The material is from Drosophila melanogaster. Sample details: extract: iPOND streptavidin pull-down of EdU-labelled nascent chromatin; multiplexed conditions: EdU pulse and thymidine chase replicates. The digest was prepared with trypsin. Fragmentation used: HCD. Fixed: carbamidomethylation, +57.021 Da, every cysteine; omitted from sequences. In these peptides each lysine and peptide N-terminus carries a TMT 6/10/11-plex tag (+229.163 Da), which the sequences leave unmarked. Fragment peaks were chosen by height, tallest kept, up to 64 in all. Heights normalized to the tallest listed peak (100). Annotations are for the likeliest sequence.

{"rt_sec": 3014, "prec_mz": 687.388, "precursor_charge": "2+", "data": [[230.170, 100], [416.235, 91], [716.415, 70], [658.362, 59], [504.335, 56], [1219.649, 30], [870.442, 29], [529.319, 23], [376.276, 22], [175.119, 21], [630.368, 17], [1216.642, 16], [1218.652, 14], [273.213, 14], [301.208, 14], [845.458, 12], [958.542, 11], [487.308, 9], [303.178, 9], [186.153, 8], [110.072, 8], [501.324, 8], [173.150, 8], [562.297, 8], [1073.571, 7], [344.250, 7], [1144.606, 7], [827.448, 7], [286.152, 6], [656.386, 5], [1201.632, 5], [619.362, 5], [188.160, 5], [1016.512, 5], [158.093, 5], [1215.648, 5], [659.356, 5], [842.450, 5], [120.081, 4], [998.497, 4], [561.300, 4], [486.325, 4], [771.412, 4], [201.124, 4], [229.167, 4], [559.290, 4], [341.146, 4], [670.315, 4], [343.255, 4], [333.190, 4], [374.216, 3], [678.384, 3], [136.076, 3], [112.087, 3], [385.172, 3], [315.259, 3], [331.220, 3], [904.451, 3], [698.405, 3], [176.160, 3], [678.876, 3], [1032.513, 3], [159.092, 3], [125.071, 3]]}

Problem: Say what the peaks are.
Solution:
| m/z | ion |
|---|---|
| 376.276 | y1 +K |
| 504.335 | y2 +Q |
| 619.362 | y3 +D |
| 716.415 | y4 +P |
| 845.458 | y5 +E |
| 958.542 | y6 +I |
| 1073.571 | y7 +D |
| 301.208 | b1 +A |
| 416.235 | b2 +D |
| 529.319 | b3 +I |
| 658.362 | b4 +E |
| 870.442 | b6 +PD |
| 998.497 | b7 +Q |
| 486.325 | y2-H2O |
| 487.308 | y2-NH3 |
| 698.405 | y4-H2O |
| 827.448 | y5-H2O |
| 273.213 | a1 |
| 501.324 | a3 |
| 630.368 | a4 |
| 842.450 | a6 |
| 678.384 | prec-H2O 2+ |
| 678.876 | prec-NH3 2+ |
| 341.146 | internal-PDQ |
| 230.170 | intact tag |

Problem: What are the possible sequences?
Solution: ADIEPDQK (confidence 0.99)